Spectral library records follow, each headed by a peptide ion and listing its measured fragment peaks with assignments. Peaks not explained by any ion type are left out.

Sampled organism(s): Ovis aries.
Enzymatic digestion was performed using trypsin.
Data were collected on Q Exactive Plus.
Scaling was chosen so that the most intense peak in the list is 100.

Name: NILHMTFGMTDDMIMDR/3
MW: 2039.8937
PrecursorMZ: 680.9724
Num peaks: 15
175.119 100 y1
200.139 41 a2
228.134 43 b2
332.108 24 internal TDD
341.218 18 b3
421.185 90 y3
478.277 33 b4
534.270 74 y4
609.314 35 b5
665.303 76 y5
710.367 28 b6
780.336 67 y6
895.359 70 y7
914.454 60 b8
996.414 63 y8
Probability: 0.99